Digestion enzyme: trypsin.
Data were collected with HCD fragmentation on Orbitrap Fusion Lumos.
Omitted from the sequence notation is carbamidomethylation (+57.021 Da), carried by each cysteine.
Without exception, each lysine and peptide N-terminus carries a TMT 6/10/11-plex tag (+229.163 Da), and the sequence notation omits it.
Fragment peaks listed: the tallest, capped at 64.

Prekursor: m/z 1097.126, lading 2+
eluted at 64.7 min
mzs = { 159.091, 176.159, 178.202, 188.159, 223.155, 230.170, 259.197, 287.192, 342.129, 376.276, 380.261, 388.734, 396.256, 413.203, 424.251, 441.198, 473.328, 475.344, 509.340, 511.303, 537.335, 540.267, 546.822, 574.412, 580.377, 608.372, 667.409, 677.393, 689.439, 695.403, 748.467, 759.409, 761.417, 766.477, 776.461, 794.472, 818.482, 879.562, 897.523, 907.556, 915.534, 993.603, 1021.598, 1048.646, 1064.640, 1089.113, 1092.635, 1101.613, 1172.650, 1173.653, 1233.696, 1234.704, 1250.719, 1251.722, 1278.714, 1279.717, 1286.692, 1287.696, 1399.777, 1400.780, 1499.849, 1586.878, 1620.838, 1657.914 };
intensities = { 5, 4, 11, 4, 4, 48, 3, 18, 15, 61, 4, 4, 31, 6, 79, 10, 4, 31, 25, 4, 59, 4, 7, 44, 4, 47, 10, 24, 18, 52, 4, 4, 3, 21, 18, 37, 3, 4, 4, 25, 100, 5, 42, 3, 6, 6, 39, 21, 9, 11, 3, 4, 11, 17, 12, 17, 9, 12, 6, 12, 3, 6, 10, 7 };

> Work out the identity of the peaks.
- imm(W), 159.091
- whole tag, 230.170
- a1+, 259.197
- b1+, 287.192
- int PED, 342.129
- y1+, 376.276
- a2+, 396.256
- b2+, 424.251
- int PEDV, 441.198
- y2+, 475.344
- a3+, 509.340
- b8++, 511.303
- b3+, 537.335
- int PEDVV, 540.267
- b9++, 546.822
- y3+, 574.412
- a4+, 580.377
- b4+, 608.372
- a5+, 667.409
- b5-H2O+, 677.393
- y4+, 689.439
- b5+, 695.403
- a6+, 766.477
- b6-H2O+, 776.461
- b6+, 794.472
- y5+, 818.482
- a7+, 879.562
- y6-H2O+, 897.523
- b7+, 907.556
- y6+, 915.534
- a8+, 993.603
- b8+, 1021.598
- a9+, 1064.640
- b9+, 1092.635
- y7+, 1101.613
- y8+, 1172.650
- y8+ M+1, 1173.653
- a10+, 1250.719
- a10+ M+1, 1251.722
- b10+, 1278.714
- b10+ M+1, 1279.717
- y9+, 1286.692
- y9+ M+1, 1287.696
- y10+, 1399.777

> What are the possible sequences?
GHIASVLNAWPEDVVK - very high, 99%

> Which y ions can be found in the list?
y1, y2, y3, y4, y5, y6, y7, y8, y9 and y10.

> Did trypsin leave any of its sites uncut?
The peptide contains none.

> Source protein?
NADP-dependent malic enzyme (Me1, P06801), residues 131 to 146.